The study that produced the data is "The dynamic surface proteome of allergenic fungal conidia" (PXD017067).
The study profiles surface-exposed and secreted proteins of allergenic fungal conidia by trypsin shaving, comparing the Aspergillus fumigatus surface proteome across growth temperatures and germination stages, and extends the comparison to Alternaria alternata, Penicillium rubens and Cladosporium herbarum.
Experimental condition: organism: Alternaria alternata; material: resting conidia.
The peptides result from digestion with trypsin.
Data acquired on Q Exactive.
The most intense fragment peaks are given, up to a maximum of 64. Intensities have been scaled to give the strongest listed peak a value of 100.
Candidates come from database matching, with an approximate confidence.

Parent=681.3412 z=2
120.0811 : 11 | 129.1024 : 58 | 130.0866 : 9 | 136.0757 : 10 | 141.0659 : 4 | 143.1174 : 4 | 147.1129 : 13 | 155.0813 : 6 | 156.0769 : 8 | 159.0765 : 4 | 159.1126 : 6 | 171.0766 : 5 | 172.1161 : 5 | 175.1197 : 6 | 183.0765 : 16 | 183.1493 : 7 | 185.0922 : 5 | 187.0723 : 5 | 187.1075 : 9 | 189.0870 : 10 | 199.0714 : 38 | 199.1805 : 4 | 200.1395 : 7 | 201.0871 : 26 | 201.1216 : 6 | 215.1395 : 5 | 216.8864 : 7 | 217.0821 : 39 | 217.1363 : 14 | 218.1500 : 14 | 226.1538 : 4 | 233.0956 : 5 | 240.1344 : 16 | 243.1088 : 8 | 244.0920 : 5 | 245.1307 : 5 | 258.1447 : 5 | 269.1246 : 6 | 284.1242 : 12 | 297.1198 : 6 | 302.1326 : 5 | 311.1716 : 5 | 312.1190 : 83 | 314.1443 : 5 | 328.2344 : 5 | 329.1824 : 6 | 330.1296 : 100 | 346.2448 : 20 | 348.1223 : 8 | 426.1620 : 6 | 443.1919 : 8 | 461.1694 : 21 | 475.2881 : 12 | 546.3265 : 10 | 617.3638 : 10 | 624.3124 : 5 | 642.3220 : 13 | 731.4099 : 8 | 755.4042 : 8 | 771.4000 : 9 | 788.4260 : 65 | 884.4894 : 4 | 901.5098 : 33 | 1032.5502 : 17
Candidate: [Acetyl]-ASEMLGNAAEKAK
ID confidence: 99%
Molecular formula: C56H96N16O21S | Calculated monoisotopic mass: 1360.6657 Da | Explained intensity: 79% | Backbone bonds with an ion: 11 of 12 | Precursor neutral mass: 1360.668 Da
Peak assignments: 129.1024 = y1-H2O+, 130.0866 = y1-NH3+, 147.1129 = y1+, 183.0765 = b2-H2O+, 189.0870 = internal-SE-CO, 199.0714 = internal-SE-H2O, 200.1395 = y2-H2O+, 201.0871 = b2+, 201.1216 = y2-NH3+, 217.0821 = internal-SE, 217.1363 = internal-ML-CO, 218.1500 = y2+, 240.1344 = internal-EK-H2O, 243.1088 = internal-GNA, 245.1307 = internal-ML, 258.1447 = internal-EK, 302.1326 = a3+, 311.1716 = internal-AEK-H2O, 312.1190 = b3-H2O+, 314.1443 = internal-GNAA, 328.2344 = y3-H2O+, 329.1824 = internal-AEK, 330.1296 = b3+, 346.2448 = y3+, 348.1223 = internal-SEM, 461.1694 = b4+, 475.2881 = y4+, 546.3265 = y5+, 617.3638 = y6+, 731.4099 = y7+, 771.4000 = y8-NH3+, 788.4260 = y8+, 884.4894 = y9-NH3+, 901.5098 = y9+, 1032.5502 = y10+